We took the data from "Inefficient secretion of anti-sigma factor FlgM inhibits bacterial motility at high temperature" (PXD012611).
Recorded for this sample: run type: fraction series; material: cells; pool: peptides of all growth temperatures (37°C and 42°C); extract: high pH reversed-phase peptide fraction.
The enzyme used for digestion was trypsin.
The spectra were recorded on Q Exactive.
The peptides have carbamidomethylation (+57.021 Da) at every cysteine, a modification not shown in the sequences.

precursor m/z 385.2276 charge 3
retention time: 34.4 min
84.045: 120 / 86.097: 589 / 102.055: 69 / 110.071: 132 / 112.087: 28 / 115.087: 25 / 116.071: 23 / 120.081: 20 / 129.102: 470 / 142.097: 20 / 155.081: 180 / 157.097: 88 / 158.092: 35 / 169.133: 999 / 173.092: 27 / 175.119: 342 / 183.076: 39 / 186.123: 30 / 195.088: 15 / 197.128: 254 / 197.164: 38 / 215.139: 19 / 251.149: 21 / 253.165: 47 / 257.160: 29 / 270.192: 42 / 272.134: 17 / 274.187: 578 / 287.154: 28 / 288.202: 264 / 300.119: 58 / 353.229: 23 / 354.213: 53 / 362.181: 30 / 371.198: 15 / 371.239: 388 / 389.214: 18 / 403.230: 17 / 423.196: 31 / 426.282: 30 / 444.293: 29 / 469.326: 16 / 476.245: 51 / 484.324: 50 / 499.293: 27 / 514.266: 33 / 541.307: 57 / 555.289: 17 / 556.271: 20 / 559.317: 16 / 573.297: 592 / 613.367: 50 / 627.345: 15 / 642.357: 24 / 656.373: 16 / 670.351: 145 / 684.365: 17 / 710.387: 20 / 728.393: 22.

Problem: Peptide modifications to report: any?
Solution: Yes. Reportable: deamidation on N5.

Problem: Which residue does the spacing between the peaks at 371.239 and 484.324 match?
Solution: Observed difference: 113.085. Matching residue: leucine or isoleucine (L/I). Residue mass: 113.084.

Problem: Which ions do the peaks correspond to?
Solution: 175.119 y1 +R, 274.187 y2 +V, 371.239 y3 +P, 186.123 y3^2+, 484.324 y4 +L, 613.367 y5 +E, 728.393 y6 +N[Deamidated], 499.293 y8^2+ +LR, 157.097 b2 +GV, 426.282 b4 +LR, 541.307 b5 +N[Deamidated], 670.351 b6 +E, 158.092 y1-NH3, 257.160 y2-NH3, 353.229 y3-H2O, 354.213 y3-NH3, 710.387 y6-H2O, 129.102 a2, 642.357 a6, 169.133 internal-PV-CO, 197.128 internal-PV, 270.192 internal-LR, 272.134 internal-RN[Deamidated], 84.045 immonium E-H2O, 86.097 immonium L/I, 102.055 immonium E, 112.087 immonium R-NH3

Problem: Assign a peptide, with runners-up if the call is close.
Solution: GVLRN[Deamidated]ELPVR
Assignment confidence: 99%